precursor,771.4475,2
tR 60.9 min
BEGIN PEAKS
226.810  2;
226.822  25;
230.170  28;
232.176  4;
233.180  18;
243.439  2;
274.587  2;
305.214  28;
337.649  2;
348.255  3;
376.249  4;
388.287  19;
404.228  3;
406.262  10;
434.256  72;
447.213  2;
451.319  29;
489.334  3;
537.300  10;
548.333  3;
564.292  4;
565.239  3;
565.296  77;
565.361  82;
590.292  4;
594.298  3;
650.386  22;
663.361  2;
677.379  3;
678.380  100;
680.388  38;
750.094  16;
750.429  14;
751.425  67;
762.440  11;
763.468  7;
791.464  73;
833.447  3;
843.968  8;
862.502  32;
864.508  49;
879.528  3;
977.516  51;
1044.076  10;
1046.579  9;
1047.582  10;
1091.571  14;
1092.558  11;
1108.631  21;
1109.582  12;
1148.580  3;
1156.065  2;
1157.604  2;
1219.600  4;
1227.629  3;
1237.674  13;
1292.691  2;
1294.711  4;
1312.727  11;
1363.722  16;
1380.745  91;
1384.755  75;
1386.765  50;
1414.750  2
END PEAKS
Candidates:
#1 (+304.21)-EMIIADNK(+304.21) (0.99)
Bonds covered: 7 of 7
Measured neutral mass: 1540.880 Da
Residues the ladder does not order: none
Peak assignments:
BEGIN PEAKS
226.810  2 "?";
226.822  25 "?";
230.170  28 "?";
232.176  4 "?";
233.180  18 "?";
243.439  2 "?";
274.587  2 "?";
305.214  28 "whole tag";
337.649  2 "?";
348.255  3 "?";
376.249  4 "?";
388.287  19 "?";
404.228  3 "?";
406.262  10 "a1";
434.256  72 "b1";
447.213  2 "?";
451.319  29 "y1";
489.334  3 "?";
537.300  10 "a2";
548.333  3 "y2-NH3";
564.292  4 "?";
565.239  3 "?";
565.296  77 "b2";
565.361  82 "y2";
590.292  4 "?";
594.298  3 "?";
650.386  22 "a3";
663.361  2 "y3-NH3";
677.379  3 "?";
678.380  100 "b3";
680.388  38 "y3";
750.094  16 "?";
750.429  14 "?";
751.425  67 "y4";
762.440  11 "p-H2O 2+";
763.468  7 "a4";
791.464  73 "b4";
833.447  3 "?";
843.968  8 "?";
862.502  32 "b5";
864.508  49 "y5";
879.528  3 "?";
977.516  51 "?";
1044.076  10 "?";
1046.579  9 "?";
1047.582  10 "?";
1091.571  14 "b7";
1092.558  11 "?";
1108.631  21 "y7";
1109.582  12 "?";
1148.580  3 "?";
1156.065  2 "?";
1157.604  2 "?";
1219.600  4 "?";
1227.629  3 "?";
1237.674  13 "?";
1292.691  2 "?";
1294.711  4 "?";
1312.727  11 "?";
1363.722  16 "?";
1380.745  91 "?";
1384.755  75 "?";
1386.765  50 "?";
1414.750  2 "?"
END PEAKS

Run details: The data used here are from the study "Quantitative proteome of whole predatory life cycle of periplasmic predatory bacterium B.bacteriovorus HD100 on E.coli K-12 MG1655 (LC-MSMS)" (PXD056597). The sample was obtained from Bdellovibrio bacteriovorus HD100. Sample conditions: strain: HD100 and K-12 MG1655; material: cell pellet; genotype: wild type; medium: Ca/HEPES buffer. Protease: trypsin. The instrument used was Orbitrap Fusion Lumos.